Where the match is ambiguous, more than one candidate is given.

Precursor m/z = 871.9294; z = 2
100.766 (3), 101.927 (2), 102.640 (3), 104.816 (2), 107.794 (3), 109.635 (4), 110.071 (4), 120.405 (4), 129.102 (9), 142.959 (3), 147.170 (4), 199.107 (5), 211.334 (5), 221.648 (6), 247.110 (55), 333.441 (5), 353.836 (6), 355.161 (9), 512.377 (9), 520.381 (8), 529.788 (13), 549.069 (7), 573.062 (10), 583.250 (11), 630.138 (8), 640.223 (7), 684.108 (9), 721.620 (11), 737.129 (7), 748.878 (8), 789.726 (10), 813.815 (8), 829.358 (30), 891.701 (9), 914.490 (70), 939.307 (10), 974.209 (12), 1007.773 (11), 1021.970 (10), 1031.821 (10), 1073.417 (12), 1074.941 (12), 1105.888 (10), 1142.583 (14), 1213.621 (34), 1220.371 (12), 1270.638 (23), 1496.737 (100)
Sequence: TPMLMRALPMAGPEPM
Confidence: good
Modified residues: none | Explained intensity: 57% | Bonds covered: 6 of 15 | Precursor neutral mass: 1741.844 Da
Peak identities: y2+ at 247.110, y8+ at 829.358, b2+ at 199.107, b8+ at 914.490, b10+ at 1142.583, b11+ at 1213.621, b12+ at 1270.638, b14+ at 1496.737, b14++ at 748.878, y6-H2O+ at 583.250, internal AGPE at 355.161

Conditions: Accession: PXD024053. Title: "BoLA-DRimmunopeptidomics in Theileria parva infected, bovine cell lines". Source species: Bos taurus. The spectra come from peptides that were not subjected to protease digestion.